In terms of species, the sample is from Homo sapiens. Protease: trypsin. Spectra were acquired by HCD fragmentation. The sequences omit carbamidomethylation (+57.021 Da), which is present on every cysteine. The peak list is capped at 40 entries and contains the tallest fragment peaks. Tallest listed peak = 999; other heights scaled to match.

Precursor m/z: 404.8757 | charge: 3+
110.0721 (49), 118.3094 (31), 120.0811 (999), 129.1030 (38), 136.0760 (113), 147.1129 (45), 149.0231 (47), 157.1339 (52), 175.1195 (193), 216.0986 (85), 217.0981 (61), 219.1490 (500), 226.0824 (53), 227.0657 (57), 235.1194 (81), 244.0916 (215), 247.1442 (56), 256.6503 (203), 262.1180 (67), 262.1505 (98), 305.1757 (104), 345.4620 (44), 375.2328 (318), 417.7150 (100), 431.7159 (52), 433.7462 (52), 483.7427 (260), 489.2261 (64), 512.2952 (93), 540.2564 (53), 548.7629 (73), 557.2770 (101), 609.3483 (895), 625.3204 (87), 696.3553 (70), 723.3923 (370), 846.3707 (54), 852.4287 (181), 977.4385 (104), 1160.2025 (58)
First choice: VFNQ[Deamidated]NPHLSR [0.80]; or VFN[Deamidated]QNPHLSR [0.15]
From protein: Zinc finger protein 610 (ZNF610, Q8N9Z0) | Residues: 436-445
Identified fragments (best match): 110.0721 (imm. H), 120.0811 (imm. F), 175.1195 (y1), 216.0986 (internal-NQ[Deamidated]-CO), 219.1490 (a2), 235.1194 (internal-PH), 244.0916 (internal-NQ[Deamidated]), 247.1442 (b2), 256.6503 (y4²⁺), 262.1180 (internal-FN), 262.1505 (y2), 305.1757 (y5²⁺), 375.2328 (y3), 417.7150 (y7-H2O²⁺), 483.7427 (y8²⁺), 512.2952 (y4), 548.7629 (y9-NH3²⁺), 557.2770 (y9²⁺), 609.3483 (y5), 723.3923 (y6), 852.4287 (y7)